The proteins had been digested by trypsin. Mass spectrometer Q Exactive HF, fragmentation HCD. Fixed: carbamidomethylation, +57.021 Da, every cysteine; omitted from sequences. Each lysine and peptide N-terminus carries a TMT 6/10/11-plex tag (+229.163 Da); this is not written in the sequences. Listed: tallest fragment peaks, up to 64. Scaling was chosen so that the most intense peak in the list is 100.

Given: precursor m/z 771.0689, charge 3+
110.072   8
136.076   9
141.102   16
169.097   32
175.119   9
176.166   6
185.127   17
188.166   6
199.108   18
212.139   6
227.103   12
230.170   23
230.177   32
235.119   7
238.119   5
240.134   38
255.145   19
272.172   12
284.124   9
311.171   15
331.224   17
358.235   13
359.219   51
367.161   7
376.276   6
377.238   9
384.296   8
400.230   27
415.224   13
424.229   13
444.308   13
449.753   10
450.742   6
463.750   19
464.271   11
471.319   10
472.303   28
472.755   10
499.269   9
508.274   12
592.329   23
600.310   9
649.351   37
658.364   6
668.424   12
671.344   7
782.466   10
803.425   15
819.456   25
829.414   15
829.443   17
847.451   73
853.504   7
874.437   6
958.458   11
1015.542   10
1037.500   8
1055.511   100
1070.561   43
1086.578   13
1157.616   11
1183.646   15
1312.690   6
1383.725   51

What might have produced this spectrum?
{"FSQGPTPAAAVPEGTAAEGAPR": 0.99}

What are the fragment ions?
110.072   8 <?>
136.076   9 <?>
141.102   16 <?>
169.097   32 <?>
175.119   9 <y1>
176.166   6 <?>
185.127   17 <?>
188.166   6 <?>
199.108   18 <?>
212.139   6 <?>
227.103   12 <?>
230.170   23 <tag ion>
230.177   32 <?>
235.119   7 <?>
238.119   5 <?>
240.134   38 <int. PAA>
255.145   19 <y2-NH3>
272.172   12 <y2>
284.124   9 <int. PEG>
311.171   15 <int. PAAA>
331.224   17 <?>
358.235   13 <?>
359.219   51 <?>
367.161   7 <?>
376.276   6 <?>
377.238   9 <b1>
384.296   8 <?>
400.230   27 <y4>
415.224   13 <?>
424.229   13 <?>
444.308   13 <?>
449.753   10 <?>
450.742   6 <?>
463.750   19 <?>
464.271   11 <b2>
471.319   10 <?>
472.303   28 <?>
472.755   10 <?>
499.269   9 <?>
508.274   12 <?>
592.329   23 <b3>
600.310   9 <y6>
649.351   37 <b4>
658.364   6 <?>
668.424   12 <?>
671.344   7 <y7>
782.466   10 <?>
803.425   15 <?>
819.456   25 <a6>
829.414   15 <y9>
829.443   17 <b6-H2O>
847.451   73 <b6>
853.504   7 <?>
874.437   6 <?>
958.458   11 <y10>
1015.542   10 <b8>
1037.500   8 <y11-H2O>
1055.511   100 <y11>
1070.561   43 <?>
1086.578   13 <b9>
1157.616   11 <b10>
1183.646   15 <?>
1312.690   6 <?>
1383.725   51 <?>

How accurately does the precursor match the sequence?
A theoretical m/z of 771.0675 puts the error at +1.8 ppm.

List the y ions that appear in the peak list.
y1, y2, y4, y6, y7, y9, y10 and y11.